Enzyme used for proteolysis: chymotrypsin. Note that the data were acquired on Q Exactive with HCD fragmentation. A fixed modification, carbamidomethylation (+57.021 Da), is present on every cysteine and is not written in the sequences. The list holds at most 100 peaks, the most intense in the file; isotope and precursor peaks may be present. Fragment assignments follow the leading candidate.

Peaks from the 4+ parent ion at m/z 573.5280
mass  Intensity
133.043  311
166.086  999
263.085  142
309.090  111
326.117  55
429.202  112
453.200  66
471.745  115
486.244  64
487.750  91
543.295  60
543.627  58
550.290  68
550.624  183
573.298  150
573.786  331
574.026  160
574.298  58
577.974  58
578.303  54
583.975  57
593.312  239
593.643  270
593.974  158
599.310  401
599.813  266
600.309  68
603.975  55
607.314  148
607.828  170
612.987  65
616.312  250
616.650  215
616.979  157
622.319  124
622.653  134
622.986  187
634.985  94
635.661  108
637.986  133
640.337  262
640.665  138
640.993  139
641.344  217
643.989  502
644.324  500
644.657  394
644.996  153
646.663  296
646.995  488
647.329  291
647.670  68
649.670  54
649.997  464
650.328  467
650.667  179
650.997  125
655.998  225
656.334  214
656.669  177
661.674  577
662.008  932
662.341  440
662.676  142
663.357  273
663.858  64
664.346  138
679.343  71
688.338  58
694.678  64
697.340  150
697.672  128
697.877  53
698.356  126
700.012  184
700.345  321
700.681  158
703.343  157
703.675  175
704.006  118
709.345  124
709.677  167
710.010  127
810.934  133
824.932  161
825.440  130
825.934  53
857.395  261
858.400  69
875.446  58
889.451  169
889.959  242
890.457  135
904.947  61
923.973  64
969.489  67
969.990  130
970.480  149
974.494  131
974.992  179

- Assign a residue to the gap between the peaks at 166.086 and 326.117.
  The step is 160.031; cysteine (C) with carbamidomethylation has residue mass 160.031 and matches it.

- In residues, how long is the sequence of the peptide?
  It contains 20 residues.

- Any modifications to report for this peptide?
  No modifications to list.

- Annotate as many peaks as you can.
  y1 +F 166.086 | y2 +C 326.117 | b6 640.337 | b8 +CG 857.395 | b8 2+ 429.202 | b9 +L 970.480 | b11 2+ +AR 599.310 | b12 2+ +K 663.357 | b15 2+ +PPE 824.932 | b15 3+ 550.290 | b16 2+ +E 889.451 | b16 3+ 593.312 | b17 3+ +S 622.319 | b18 3+ +T 655.998 | b19 3+ +C 709.345 | b17-H2O 2+ 923.973 | b18-H2O 2+ 974.494 | b18-NH3 2+ 974.992 | int. PPEE 453.200 | C(cam) immonium 133.043 | b16 3+ isotope 593.643 | b16 3+ 2nd isotope 593.974 | b11 2+ isotope 599.813 | b11 2+ 2nd isotope 600.309 | b17 3+ isotope 622.653 | b17 3+ 2nd isotope 622.986 | b6 isotope 641.344 | b18 3+ isotope 656.334 | b18 3+ 2nd isotope 656.669 | b12 2+ isotope 663.858 | b19 3+ isotope 709.677 | b19 3+ 2nd isotope 710.010 | b15 2+ isotope 825.440 | b15 2+ 2nd isotope 825.934 | b8 isotope 858.400 | b16 2+ isotope 889.959 | b16 2+ 2nd isotope 890.457

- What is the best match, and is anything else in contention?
  IRSGPECGLARKPPEESTCF 99%

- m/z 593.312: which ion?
  m/z 593.312 represents b16 3+, namely the first 16 residues (IRSGPECGLARKPPEE), charge 3+.

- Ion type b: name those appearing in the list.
  b6, b8, b9, b11, b12, b15, b16, b17, b18 and b19.

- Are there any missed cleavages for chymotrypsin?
  1, C-terminal to L9.

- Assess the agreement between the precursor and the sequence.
  Referenced to the computed m/z of 573.5281, the error is -0.2 ppm.